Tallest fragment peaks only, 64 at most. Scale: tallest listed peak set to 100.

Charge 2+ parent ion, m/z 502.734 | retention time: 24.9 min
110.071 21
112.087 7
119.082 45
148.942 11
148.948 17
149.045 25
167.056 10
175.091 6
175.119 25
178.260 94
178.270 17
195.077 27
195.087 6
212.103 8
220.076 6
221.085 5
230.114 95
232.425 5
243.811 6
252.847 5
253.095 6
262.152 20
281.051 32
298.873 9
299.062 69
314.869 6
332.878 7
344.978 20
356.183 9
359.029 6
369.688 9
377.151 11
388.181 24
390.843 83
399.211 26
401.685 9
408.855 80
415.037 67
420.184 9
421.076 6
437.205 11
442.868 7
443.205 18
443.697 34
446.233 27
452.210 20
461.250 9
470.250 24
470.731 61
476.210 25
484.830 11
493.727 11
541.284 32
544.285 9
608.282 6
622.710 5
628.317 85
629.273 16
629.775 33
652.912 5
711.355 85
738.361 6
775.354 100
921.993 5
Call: TQM[Oxidation]SAAHSR
Reliability: 0.99
Elemental formula: C38H65N15O15S | Monoisotopic mass: 1003.4505 Da | Cleavages seen: 8 of 8 | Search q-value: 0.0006 | Measured neutral mass: 1003.453 Da
Peak assignments: 175.119 is y1 | 262.152 is y2 | 399.211 is y3 | 470.250 is y4 | 541.284 is y5 | 628.317 is y6 | 775.354 is y7 | 388.181 is y7++ | 452.210 is y8++ | 230.114 is b2 | 377.151 is b3 | 711.355 is y7-CH4SO | 356.183 is y7-CH4SO++ | 443.205 is y8-H2O++ | 443.697 is y8-NH3++ | 212.103 is b2-H2O | 470.731 is parent-CH4SO++ | 493.727 is parent-H2O++ | 110.071 is H immonium | 112.087 is R-NH3 immonium

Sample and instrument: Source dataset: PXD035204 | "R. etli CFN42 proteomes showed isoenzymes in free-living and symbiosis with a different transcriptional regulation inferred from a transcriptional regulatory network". Sample from Rhizobium etli CFN 42. The sample: strain: CFN42; material: free-living cells; setting: free-living culture; time: 6 h growth; medium: minimal medium with ammonium chloride and succinate. Protease: trypsin. MS/MS on LTQ, fragmentation by HCD.